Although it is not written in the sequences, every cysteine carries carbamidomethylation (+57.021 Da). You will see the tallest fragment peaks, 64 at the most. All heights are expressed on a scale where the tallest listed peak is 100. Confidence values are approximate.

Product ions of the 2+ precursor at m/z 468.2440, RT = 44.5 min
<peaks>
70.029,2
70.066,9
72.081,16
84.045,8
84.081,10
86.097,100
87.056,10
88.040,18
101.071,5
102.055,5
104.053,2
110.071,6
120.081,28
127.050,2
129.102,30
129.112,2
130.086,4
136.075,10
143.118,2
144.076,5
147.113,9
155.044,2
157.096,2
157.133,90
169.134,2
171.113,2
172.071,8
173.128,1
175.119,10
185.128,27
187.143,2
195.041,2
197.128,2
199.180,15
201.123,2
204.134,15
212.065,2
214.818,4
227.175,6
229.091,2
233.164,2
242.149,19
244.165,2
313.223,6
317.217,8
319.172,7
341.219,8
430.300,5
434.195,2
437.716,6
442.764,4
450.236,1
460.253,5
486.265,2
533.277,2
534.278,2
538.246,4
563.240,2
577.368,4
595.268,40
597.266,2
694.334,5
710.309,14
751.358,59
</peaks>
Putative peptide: AIGVGMMTR, probability 99%
Mods: none | Calculated mass: 934.4728 Da | Intensity explained: 62% | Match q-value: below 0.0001 | Protein's organism: Nasonia vitripennis | Observed mass: 934.473 Da | Order taken from the database: A1-I2, M6-T8
Assignments: 175.119 -> y1; 538.246 -> y4; 595.268 -> y5; 694.334 -> y6; 751.358 -> y7; 185.128 -> b2; 242.149 -> b3; 341.219 -> b4; 157.133 -> a2; 313.223 -> a4; 129.102 -> internal GV-CO; 143.118 -> internal IG-CO; 157.096 -> internal GV; 171.113 -> internal IG; 72.081 -> V immonium; 86.097 -> L/I immonium; 104.053 -> M immonium; 129.112 -> R immonium

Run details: Material from Nasonia vitripennis was analysed. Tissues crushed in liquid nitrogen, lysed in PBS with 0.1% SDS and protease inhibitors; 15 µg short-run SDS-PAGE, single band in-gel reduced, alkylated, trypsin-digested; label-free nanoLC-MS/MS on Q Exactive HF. For digestion, trypsin was used. Run on Q Exactive HF.